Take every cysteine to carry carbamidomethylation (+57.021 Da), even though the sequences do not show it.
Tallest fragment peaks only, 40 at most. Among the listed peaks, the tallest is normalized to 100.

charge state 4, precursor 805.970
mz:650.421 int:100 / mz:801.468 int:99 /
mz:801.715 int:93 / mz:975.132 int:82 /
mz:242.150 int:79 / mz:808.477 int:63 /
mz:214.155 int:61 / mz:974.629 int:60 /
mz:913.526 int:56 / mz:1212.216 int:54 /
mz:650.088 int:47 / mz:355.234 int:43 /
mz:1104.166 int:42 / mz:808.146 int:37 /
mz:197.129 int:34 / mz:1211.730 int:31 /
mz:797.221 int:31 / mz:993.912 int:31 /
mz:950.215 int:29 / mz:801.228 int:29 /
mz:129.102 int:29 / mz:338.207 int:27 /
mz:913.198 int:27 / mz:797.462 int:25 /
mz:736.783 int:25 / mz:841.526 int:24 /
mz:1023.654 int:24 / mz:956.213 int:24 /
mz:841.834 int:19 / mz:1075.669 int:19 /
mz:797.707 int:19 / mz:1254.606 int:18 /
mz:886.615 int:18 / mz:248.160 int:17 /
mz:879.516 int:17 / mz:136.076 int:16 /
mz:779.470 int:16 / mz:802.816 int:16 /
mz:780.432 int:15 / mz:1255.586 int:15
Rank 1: QLLQTDVSQGSDPFVKIQLVHGLKLVKTK isolated at M+1
Certainty: 90%
Lower-ranked matches: none close
PTMs: none
Explained intensity: 76%
Bond coverage: 11 of 28
Organism: Homo sapiens
Neutral mass: 3219.851 Da (M+1 peak)
Fragment matches:
| m/z | ion |
|---|---|
| 129.102 | y(1)-H2O |
| 214.155 | a(2) |
| 242.150 | b(2) |
| 248.160 | y(2) |
| 338.207 | b(3)-NH3 |
| 355.234 | b(3) |
| 650.088 | y(17)^3 |
| 650.421 | y(17)^3 iso1 |
| 780.432 | b(7)-H2O |
| 801.228 | precursor-H2O^4 |
| 801.468 | precursor-NH3^4 |
| 801.715 | precursor-NH3^4 iso1 |
| 808.146 | y(22)^3 |
| 808.477 | y(22)^3 iso1 |
| 879.516 | y(24)^3 |
| 886.615 | y(8) |
| 913.198 | y(25)^3 |
| 913.526 | y(25)^3 iso1 |
| 974.629 | y(17)^2 |
| 975.132 | y(17)^2 iso1 |
| 1023.654 | y(9) |
| 1075.669 | y(19)^2 |
| 1104.166 | y(20)^2 |
| 1211.730 | y(22)^2 |
| 1254.606 | b(12)-H2O |
| 1255.586 | b(12)-NH3 |

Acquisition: This one is from Homo sapiens. Digested with trypsin. Which fragmentation method? HCD.